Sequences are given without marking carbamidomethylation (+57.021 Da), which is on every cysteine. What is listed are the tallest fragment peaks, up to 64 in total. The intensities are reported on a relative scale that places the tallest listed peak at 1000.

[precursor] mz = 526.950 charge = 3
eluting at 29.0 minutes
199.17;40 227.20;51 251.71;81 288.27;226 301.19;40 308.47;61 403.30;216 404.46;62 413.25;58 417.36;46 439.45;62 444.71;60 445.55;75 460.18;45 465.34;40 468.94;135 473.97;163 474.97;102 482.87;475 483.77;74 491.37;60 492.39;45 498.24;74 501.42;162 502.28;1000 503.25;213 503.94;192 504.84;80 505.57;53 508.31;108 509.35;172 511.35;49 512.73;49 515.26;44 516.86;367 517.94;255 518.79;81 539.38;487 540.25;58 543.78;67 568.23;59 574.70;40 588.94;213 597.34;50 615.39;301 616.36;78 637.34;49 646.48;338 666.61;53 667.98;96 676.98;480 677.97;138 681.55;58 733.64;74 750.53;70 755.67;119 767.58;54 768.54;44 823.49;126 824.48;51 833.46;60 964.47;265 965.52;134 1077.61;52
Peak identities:
y2 +LR: 288.27
y3 +D: 403.30
y4 +V: 502.28
y4++: 251.71
y5 +L: 615.39
y9++: 543.78
y11++ +EH: 676.98
y12++ +L: 733.64
b2 +LL: 227.20
b7: 833.46
b7++: 417.36
b8 +M: 964.47
b8++: 482.87
b9 +L: 1077.61
b9++: 539.38
b10++ +V: 588.94
b11++ +D: 646.48
y5-H2O: 597.34
y11-H2O++: 667.98
b8-H2O++: 473.97
b11-H2O++: 637.34
a2: 199.17
a4: 465.34
y3 isotope: 404.46
y4 isotope: 503.25
y5 isotope: 616.36
b8 isotope: 965.52
Candidate: LLEHPENMLVDLR
Estimated probability: 0.99
Not ruled out: none close
Calculated monoisotopic mass: 1577.8236 Da; Cleavages seen: 8 of 12; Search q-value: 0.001; Protein: Dihydrolipoamide acetyltransferase component of pyruvate dehydrogenase complex (LINF_050006700, A0A6L0WHQ2); Location: 465-477; Organism: Leishmania infantum; Neutral mass: 1577.828 Da

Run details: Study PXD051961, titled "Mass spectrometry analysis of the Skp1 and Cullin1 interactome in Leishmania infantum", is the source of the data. The sample comes from Leishmania infantum. The sample: material: promastigote cells; genotype: 3xmyc-mCherry::CUL1 tagged; treatment: anti-myc pull-down, bait CUL1; extract: anti-myc immunoprecipitate, on-bead tryptic digest. For digestion, trypsin was used. Instrument: LTQ Orbitrap Velos, CID. Fragments were measured at unit resolution, so match them within 0.5 m/z.